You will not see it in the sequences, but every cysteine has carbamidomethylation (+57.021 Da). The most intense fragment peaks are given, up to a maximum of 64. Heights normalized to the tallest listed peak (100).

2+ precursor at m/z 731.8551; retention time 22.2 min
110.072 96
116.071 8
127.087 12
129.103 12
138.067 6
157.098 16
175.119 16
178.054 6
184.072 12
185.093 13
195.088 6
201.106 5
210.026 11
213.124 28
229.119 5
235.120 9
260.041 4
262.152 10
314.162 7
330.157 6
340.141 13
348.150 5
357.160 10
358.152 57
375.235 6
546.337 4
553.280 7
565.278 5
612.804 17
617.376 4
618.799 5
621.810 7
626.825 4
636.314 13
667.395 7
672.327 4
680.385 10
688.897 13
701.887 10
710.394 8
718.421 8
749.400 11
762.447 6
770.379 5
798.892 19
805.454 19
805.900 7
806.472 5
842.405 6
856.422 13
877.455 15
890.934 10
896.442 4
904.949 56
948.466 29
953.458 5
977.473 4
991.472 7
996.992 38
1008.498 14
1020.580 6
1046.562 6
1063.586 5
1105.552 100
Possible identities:
1) YGHPMQIAMATSR	99%
Elemental formula: C62H99N19O18S2
Error: +6.8 ppm
Intensity explained: 47%
Bonds covered: 9 of 12
Protein: UDP-glucose 6-dehydrogenase (rkpK, A0A0S4KP99)
Measured neutral mass: 1461.696 Da
Order not shown by the fragments: Y1-G2, M9-T11
Ions assigned:
110.072 → Imm-H
175.119 → y1
195.088 → int GH
235.120 → int HP
262.152 → y2
330.157 → a3
340.141 → b3-H2O
357.160 → int PMQ
358.152 → b3
553.280 → y10²⁺
565.278 → y5
612.804 → y11-H2O²⁺
621.810 → y11²⁺
636.314 → y6
749.400 → y7
877.455 → y8
991.472 → y9-NH3
1008.498 → y9
1105.552 → y10

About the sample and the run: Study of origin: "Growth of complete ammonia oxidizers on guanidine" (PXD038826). Sample: Candidatus Nitrospira inopinata. The proteins had been digested by trypsin. Acquisition: HCD on Q Exactive HF.